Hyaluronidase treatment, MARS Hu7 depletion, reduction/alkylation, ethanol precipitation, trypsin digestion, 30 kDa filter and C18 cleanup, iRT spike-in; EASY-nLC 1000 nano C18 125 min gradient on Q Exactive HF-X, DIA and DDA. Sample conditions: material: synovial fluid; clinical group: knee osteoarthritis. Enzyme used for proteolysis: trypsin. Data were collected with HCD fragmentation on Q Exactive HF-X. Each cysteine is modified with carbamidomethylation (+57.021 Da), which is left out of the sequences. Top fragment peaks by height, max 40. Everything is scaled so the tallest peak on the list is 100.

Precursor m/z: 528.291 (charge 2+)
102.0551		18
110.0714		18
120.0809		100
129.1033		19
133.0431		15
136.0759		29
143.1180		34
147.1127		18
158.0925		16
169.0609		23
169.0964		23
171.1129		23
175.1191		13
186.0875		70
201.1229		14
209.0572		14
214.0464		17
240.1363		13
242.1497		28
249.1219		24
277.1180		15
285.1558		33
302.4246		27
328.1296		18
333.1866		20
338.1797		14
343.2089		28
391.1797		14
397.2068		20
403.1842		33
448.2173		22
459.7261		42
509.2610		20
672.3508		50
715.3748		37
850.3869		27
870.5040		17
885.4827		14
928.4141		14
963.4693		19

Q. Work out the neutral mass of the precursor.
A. Mass (neutral) 1054.567 Da, computed as (m/z − 1.00728) × 2.

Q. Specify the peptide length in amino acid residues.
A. Number of residues: 10.

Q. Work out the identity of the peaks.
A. imm(E) 102.0551; y1-H2O 129.1033; y1 147.1127; a2 158.0925; b2-NH3 169.0609; b2 186.0875; b3 285.1558; y3 391.1797; internal-PALN[Deamidated] 397.2068; y6 672.3508; y8 870.5040

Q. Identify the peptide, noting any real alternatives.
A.
* GQVVPALN[Deamidated]EK 90%

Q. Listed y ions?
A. y1, y3, y6 and y8.

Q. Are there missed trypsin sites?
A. None.

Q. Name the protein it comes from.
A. Carboxypeptidase N subunit 2 (CPN2, P22792), residues 432 to 441.